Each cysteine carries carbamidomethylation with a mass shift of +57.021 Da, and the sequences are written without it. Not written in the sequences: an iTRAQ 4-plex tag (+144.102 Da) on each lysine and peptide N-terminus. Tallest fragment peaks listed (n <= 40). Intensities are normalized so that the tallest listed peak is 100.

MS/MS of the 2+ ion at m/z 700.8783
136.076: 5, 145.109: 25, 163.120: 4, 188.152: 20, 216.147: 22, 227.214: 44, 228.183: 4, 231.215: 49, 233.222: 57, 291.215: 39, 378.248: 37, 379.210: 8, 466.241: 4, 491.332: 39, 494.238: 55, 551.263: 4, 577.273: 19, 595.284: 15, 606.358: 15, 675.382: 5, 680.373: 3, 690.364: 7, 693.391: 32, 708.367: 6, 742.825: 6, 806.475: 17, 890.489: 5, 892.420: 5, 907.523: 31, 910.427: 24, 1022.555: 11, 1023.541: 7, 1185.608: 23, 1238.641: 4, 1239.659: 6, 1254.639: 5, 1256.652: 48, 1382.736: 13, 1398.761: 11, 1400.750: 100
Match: AYDTLSDLSK, 99%
Precursor error: -1.3 ppm; Cleavages seen: 9 of 9; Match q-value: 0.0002; Order not fixed by the main ion series: none
Fragment matches: [(136.076, "immonium Y"), (145.109, "cleaved tag"), (188.152, "a1"), (216.147, "b1"), (291.215, "y1"), (378.248, "y2"), (379.210, "b2"), (466.241, "a3"), (491.332, "y3"), (494.238, "b3"), (577.273, "b4-H2O"), (595.284, "b4"), (606.358, "y4"), (675.382, "y5-H2O"), (680.373, "a5"), (690.364, "b5-H2O"), (693.391, "y5"), (708.367, "b5"), (806.475, "y6"), (890.489, "y7-NH3"), (892.420, "b7-H2O"), (907.523, "y7"), (910.427, "b7"), (1022.555, "y8"), (1185.608, "y9"), (1400.750, "precursor")]

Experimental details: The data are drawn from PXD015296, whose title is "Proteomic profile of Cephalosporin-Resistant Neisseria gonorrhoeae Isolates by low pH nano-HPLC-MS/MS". Sample: Neisseria gonorrhoeae. Recorded for this sample: material: cells; medium: GC agar; time: 20 h growth; extract: whole-cell lysate, tryptic peptides; itraq channels: reference strain ATCC 49226 (114) and three cephalosporin-resistant clinical isolates (115, 116, 117). Enzyme: trypsin. MS instrument: Q Exactive.